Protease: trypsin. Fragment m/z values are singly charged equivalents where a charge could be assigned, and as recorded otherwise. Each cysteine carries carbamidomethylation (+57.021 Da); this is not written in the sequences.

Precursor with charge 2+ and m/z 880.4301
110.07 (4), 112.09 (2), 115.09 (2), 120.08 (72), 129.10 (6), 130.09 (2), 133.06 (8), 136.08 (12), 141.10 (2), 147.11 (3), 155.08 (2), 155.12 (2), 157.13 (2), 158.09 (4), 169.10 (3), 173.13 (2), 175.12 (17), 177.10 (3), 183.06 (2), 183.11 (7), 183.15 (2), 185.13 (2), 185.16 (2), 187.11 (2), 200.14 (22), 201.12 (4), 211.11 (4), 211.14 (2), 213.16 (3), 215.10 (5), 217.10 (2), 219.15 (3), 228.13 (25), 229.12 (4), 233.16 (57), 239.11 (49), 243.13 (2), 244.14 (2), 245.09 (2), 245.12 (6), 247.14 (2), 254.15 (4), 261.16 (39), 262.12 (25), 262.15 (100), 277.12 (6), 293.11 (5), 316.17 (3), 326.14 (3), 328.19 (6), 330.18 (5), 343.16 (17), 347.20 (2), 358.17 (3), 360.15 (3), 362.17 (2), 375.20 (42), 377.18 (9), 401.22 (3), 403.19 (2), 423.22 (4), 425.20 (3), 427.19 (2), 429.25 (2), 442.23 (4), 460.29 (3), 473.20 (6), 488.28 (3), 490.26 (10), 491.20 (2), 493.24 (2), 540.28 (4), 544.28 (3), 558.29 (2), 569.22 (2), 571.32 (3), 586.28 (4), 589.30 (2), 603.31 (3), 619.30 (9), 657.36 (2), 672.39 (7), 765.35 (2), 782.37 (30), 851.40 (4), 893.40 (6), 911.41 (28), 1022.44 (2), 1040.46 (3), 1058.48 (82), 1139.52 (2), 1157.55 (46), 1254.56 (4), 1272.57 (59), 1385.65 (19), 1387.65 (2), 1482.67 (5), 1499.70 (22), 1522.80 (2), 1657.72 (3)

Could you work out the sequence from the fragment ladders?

Precursor neutral mass is 1758.846 Da (m/z 880.4301, charge state 2+).

y ladder from the C-terminus, baseline water + proton = 19.018:
y1 175.12: +156.10 = R
y2 262.15: +87.03 = S
y3 377.18: +115.03 = D
y4 490.26: +113.08 = L/I
y5 619.30: +129.04 = E
y6 782.37: +163.07 = Y
y7 911.41: +129.04 = E
y8 1058.48: +147.07 = F
y9 1157.55: +99.07 = V
y10 1272.57: +115.02 = D
y11 1385.65: +113.08 = L/I
y12 1499.70: +114.05 = N
The whole peptide (MH+) lies 260.15 above the last y ion, matching a gap that fits F + L/I (order open)

b series, N-terminal end first, starting from the mass of a proton (1.007):
b2 261.16: +260.15 = a gap that fits F + L/I (order open)
b3 375.20: +114.04 = N
b4 488.28: +113.08 = L/I
b5 603.31: +115.03 = D

The steps fix <gap 260.15>NLDVFEYELDSR, where a mass stands for residues that they leave open. L is written for L/I.

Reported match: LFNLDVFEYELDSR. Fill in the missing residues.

LF accounts for the 260.15 gap (calc. 260.152).
The peptide's calculated mass is 1758.846 Da.

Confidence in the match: 0.99
What each peak is: immonium R-NH3 112.09 | immonium F 120.08 | immonium Y 136.08 | y1-NH3 158.09 | y1 175.12 | internal DV-CO 187.11 | internal NL-CO 200.14 | internal LD-CO 201.12 | internal DV 215.10 | internal VF-CO 219.15 | internal NL 228.13 | internal LD 229.12 | a2 233.16 | y2-H2O 244.14 | y2-NH3 245.12 | internal VF 247.14 | b2 261.16 | internal FN 262.12 | y2 262.15 | internal FE 277.12 | internal EY 293.11 | internal LDV 328.19 | internal NLD 343.16 | a3 347.20 | b3-NH3 358.17 | y3-NH3 360.15 | internal DVF 362.17 | b3 375.20 | y3 377.18 | internal NLDV 442.23 | a4 460.29 | b4 488.28 | y4 490.26 | internal FEYE 569.22 | b5-NH3 586.28 | b5 603.31 | y5 619.30 | y6 782.37 | y7-H2O 893.40 | y7 911.41 | y8-H2O 1040.46 | y8 1058.48 | y9-H2O 1139.52 | y9 1157.55 | y10-H2O 1254.56 | y10 1272.57 | y11 1385.65 | y12-NH3 1482.67 | y12 1499.70